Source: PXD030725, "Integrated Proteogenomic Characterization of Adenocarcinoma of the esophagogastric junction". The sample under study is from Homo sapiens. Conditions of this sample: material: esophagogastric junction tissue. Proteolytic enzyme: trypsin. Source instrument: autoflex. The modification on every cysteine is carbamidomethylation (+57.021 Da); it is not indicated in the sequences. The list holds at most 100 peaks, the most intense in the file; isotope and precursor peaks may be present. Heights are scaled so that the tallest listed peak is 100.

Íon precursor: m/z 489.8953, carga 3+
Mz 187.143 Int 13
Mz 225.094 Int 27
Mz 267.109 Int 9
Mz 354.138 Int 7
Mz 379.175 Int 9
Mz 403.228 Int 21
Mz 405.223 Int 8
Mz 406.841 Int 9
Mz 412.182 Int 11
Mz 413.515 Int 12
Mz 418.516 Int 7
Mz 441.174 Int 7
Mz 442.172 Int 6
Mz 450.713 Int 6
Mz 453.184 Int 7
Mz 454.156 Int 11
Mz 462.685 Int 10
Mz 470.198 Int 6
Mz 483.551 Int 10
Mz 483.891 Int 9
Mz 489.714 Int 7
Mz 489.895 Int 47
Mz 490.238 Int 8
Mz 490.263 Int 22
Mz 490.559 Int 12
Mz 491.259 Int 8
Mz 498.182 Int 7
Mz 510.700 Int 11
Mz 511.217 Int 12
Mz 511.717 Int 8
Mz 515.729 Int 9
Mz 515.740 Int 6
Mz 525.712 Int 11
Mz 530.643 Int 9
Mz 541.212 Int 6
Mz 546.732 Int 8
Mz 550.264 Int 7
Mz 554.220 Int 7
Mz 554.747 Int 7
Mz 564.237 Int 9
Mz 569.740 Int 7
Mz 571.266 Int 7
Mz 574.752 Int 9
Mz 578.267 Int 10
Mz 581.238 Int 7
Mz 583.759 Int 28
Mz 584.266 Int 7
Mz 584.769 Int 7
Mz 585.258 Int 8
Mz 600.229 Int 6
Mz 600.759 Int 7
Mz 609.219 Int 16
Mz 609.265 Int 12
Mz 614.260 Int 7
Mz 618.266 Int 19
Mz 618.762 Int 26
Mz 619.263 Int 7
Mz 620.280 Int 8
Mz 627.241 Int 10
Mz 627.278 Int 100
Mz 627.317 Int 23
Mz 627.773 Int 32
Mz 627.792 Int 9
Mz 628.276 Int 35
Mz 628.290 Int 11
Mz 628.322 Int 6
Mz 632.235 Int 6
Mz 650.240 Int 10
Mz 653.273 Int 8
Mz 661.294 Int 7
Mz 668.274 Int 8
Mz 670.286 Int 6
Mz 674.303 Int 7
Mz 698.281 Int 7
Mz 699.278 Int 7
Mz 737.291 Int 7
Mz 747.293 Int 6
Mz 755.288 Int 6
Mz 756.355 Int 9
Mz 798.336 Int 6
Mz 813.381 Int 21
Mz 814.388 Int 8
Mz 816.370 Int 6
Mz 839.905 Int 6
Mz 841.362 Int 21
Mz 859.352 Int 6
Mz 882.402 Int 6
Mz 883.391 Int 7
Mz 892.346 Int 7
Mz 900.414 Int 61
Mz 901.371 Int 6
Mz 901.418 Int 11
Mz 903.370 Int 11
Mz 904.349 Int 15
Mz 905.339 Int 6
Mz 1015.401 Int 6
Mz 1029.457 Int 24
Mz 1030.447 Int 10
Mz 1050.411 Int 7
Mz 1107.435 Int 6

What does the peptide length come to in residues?
Its length is 14 residues.

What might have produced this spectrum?
TISHESGEHSAQGK, 99%

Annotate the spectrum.
403.228	y4
627.317	y6
756.355	y7
813.381	y8
900.414	y9
450.713	y9^2
1029.457	y10
583.759	y11^2
627.278	y12^2
841.362	b8
661.294	b13^2
882.402	y9-H2O
883.391	y9-NH3
574.752	y11-H2O^2
618.266	y12-H2O^2
618.762	y12-NH3^2
550.264	b5-H2O
412.182	b8-H2O^2
187.143	a2
489.895	p^3
267.109	int HE
354.138	int SHE
584.266	y11^2 M+1
584.769	y11^2 M+2
619.263	y12-NH3^2 M+1
814.388	y8 M+1
901.418	y9 M+1

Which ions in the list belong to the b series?
b8 and b13.

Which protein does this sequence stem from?
Endomucin (EMCN, Q9ULC0), residues 245 to 258.

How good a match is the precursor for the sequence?
The theoretical value, m/z 489.8989, yields a relative error of -7.4 ppm.

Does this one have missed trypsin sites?
There are none.